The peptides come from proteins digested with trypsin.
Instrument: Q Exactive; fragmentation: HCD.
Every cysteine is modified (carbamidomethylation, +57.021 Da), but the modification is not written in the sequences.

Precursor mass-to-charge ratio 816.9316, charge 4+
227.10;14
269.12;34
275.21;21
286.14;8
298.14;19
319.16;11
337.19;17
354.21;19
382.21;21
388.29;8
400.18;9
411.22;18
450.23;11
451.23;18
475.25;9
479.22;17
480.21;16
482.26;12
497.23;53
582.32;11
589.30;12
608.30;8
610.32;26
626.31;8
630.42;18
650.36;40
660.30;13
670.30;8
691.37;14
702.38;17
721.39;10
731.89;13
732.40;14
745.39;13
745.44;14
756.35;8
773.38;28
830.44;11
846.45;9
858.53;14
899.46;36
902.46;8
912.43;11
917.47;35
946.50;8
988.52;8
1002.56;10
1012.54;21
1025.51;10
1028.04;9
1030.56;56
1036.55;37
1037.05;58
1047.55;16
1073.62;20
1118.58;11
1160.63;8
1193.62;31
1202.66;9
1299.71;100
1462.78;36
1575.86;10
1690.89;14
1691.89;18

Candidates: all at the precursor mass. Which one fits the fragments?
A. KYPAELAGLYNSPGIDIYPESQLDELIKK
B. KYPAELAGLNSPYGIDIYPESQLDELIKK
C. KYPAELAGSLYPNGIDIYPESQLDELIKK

C
b and y ions matched in the spectrum: 16 for A, 17 for B and 21 for C.

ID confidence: high
Annotated peaks:
227.10,int(PE)
269.12,int(PNG)
275.21,y2
286.14,int(GID)
298.14,int(PAE)
382.21,int(PNGI)
388.29,y3
400.18,int(NGID)
411.22,int(PAEL)
450.23,b9-H2O²⁺
482.26,int(PAELA)
497.23,int(PNGID)
589.30,b5
610.32,int(PNGIDI)
630.42,y5
650.36,y11²⁺
670.30,int(PESQLD)
691.37,y18³⁺
702.38,b6
731.89,y12²⁺
732.40,y12²⁺ M+1
745.44,y6
830.44,b8
858.53,y7
899.46,b9-H2O
917.47,b9
1002.56,a10
1012.54,b10-H2O
1028.04,y18-NH3²⁺
1030.56,b10
1036.55,y18²⁺
1037.05,y18²⁺ M+1
1073.62,y9
1193.62,b11
1202.66,y10
1299.71,y11
1462.78,y12
1575.86,y13
1690.89,y14
1691.89,y14 M+1